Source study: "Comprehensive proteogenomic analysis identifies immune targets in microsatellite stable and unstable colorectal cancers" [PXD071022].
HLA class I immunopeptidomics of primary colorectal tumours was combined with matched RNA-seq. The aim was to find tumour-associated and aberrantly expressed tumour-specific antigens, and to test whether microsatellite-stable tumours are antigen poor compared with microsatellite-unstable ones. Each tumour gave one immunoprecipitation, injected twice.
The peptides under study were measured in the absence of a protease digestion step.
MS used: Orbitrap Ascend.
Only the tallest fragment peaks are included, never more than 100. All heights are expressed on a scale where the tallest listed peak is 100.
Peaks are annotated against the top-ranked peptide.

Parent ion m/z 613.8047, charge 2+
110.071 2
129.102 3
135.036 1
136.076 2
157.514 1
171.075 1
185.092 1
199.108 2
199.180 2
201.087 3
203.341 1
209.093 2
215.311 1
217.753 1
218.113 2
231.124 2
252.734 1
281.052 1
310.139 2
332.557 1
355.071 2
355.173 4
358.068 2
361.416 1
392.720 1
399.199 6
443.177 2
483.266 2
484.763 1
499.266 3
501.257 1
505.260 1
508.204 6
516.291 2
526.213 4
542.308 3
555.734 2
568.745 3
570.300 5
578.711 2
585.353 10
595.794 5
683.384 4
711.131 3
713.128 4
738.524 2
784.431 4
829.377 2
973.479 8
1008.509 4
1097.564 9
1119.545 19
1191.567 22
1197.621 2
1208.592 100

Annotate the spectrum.
1119.545: b10-H2O
1097.564: y10
570.300: y5
683.384: y6
526.213: b5-H2O
784.431: y7
355.173: y3
201.087: y2-NH3
110.071: immonium H
483.266: y4
310.139: b3-H2O
218.113: y2
199.108: a2
443.177: b4
209.093: b2-H2O
392.720: y7²⁺

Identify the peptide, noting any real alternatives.
EPTDTLSKHQA
Assignment confidence: secure
Also possible: none close

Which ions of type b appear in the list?
b4.

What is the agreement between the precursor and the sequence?
theoretical_mz=613.8042; error=+0.8 ppm.

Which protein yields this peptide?
Zinc finger protein 367 (ZNF367, Q7RTV3), residues 255 to 265.